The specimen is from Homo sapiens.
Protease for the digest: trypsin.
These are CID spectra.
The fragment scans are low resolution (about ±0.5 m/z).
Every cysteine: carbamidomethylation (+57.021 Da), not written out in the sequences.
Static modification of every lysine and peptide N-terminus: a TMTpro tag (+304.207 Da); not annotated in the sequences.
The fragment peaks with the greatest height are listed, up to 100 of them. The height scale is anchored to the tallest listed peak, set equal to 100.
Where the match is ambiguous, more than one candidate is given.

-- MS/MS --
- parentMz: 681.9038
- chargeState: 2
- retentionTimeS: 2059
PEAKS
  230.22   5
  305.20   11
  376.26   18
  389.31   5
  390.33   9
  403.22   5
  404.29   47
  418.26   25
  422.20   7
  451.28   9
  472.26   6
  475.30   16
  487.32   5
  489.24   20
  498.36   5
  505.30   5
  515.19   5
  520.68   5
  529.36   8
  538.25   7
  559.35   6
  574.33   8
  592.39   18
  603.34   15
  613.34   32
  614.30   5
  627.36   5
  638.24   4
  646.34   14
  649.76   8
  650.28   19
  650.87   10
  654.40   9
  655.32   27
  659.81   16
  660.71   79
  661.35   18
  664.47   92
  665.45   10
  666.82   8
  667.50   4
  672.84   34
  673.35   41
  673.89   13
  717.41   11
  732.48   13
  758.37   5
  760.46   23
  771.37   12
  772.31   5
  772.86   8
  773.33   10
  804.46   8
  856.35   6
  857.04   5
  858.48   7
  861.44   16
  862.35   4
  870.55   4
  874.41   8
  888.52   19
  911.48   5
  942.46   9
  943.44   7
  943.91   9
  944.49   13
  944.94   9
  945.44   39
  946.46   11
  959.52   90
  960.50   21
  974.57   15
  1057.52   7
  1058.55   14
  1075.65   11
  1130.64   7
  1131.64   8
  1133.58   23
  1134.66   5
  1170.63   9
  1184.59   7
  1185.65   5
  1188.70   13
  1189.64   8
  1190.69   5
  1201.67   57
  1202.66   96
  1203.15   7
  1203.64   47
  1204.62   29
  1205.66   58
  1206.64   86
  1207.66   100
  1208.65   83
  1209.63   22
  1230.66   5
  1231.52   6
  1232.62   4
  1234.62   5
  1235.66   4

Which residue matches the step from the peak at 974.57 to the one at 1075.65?
With a residue mass of 101.05, threonine (T) matches the gap of 101.08.

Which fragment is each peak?
389.31 y3
559.35 y5
646.34 y6
760.46 y7
888.52 y8
959.52 y9
404.29 b1
475.30 b2
603.34 b3
717.41 b4
804.46 b5
861.44 b6
974.57 b7
1075.65 b8
1188.70 b9
870.55 y8-H2O
942.46 y9-NH3
1057.52 b8-H2O
1058.55 b8-NH3
1170.63 b9-H2O
376.26 a1
672.84 p-H2O(2+)
862.35 b6 iso1
960.50 y9 iso1
1189.64 b9 iso1

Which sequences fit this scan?
  VAQNSGLTLR: 0.99

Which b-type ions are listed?
b1, b2, b3, b4, b5, b6, b7, b8 and b9.

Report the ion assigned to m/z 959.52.
The ion at m/z 959.52 is y9, corresponding to the last 9 residues (AQNSGLTLR), charge 1+.

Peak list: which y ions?
y3, y5, y6, y7, y8 and y9.